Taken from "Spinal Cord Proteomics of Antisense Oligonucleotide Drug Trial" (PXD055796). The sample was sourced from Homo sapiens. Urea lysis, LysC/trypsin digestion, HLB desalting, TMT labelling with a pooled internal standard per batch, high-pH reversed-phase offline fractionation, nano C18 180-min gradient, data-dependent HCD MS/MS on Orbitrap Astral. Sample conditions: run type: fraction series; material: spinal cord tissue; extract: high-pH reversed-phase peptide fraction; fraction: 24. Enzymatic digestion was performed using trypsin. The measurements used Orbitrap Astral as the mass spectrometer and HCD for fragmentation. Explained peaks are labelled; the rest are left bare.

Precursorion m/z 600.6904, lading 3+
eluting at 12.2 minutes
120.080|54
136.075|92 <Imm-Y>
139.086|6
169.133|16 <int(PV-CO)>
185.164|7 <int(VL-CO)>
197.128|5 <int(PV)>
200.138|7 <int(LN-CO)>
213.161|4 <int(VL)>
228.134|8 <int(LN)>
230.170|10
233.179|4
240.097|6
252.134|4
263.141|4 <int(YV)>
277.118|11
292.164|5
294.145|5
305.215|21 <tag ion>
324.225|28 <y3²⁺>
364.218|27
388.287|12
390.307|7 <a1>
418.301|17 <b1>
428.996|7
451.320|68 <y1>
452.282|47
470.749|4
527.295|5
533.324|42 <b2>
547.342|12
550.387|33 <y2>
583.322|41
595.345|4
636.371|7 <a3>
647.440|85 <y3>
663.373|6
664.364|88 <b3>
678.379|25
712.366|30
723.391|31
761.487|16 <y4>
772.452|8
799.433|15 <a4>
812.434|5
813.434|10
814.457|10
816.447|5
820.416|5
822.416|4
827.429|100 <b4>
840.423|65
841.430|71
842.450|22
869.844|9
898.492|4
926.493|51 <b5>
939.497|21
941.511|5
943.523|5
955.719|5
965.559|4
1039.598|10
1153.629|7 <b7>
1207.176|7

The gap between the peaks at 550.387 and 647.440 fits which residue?
The match is proline (P): gap 97.053, residue mass 97.053.

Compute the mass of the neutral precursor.
1799.049 Da, where the mass equals 3 times (m/z − 1.00728).

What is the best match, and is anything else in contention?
{"(tmtpro)-LDMYVLNPVK(tmtpro)": "99%"}